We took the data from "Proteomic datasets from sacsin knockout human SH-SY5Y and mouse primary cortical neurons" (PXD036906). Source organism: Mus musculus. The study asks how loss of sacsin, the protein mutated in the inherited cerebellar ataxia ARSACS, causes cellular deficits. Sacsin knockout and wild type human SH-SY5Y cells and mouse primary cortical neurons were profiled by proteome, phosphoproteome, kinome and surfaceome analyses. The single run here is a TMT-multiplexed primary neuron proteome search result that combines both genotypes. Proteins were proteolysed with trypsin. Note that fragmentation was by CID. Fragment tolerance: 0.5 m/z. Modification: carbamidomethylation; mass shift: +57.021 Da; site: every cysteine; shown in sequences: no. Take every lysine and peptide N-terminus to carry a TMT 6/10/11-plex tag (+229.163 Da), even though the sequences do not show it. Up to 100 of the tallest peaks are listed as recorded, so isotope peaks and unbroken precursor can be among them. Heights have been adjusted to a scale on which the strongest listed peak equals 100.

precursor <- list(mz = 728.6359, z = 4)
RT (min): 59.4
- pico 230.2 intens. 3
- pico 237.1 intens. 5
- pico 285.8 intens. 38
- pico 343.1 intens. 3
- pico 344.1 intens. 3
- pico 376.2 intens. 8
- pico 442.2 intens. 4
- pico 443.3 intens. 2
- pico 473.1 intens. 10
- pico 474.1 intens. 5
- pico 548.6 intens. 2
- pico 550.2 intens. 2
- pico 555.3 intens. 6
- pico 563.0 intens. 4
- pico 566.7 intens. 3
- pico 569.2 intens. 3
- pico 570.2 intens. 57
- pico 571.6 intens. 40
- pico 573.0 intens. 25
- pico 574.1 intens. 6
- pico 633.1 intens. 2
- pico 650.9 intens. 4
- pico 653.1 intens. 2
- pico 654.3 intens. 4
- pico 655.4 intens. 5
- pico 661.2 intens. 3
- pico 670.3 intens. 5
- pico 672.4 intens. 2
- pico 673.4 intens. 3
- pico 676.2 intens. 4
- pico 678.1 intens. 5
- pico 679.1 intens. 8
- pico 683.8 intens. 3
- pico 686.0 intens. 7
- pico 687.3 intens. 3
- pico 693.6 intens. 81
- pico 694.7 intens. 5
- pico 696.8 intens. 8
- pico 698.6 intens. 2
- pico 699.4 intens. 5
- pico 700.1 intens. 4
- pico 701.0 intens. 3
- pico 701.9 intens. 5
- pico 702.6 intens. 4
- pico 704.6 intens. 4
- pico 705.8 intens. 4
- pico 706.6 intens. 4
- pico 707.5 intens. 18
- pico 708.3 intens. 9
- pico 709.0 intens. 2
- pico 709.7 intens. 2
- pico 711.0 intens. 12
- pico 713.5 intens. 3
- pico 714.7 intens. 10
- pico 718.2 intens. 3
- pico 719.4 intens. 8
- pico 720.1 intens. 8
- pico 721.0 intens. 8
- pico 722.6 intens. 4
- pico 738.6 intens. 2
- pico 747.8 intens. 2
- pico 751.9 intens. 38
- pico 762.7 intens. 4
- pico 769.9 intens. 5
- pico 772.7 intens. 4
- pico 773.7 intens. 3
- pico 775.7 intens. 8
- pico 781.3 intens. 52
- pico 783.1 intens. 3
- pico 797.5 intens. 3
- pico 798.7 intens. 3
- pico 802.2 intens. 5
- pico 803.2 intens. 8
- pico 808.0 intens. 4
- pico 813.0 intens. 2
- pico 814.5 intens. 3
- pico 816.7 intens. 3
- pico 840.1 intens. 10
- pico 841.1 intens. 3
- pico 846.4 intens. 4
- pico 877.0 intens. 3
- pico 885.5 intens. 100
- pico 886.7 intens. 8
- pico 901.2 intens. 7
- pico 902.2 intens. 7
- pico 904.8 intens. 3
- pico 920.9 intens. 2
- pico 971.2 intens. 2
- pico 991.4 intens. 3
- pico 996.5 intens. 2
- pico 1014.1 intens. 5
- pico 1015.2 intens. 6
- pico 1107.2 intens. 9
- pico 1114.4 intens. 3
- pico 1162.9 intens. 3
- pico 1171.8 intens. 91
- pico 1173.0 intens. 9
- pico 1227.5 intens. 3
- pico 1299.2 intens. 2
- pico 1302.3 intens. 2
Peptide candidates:
  KSQDQWDGVGPLPDCAEPPK - 99%
Formula: C120[13C]12H206N29[15N]3O39S | Precursor mass error: -0.3 ppm | Cleavages seen: 6 of 19 | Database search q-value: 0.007 | Source protein: Catenin delta-2 (Ctnnd2, O35927) | Residues: 814-833 | Observed mass: 2910.514 Da | Order not fixed by the main ion series: K1-V9, G10-L12, P13-A16
Labelled peaks:
376.2 y1
473.1 y2
570.2 y3
285.8 y3++
699.4 y4
571.6 y8++
751.9 b9++
885.5 b12++
1107.2 b16++
1171.8 b17++
696.8 y11-NH3++ or y11-H2O++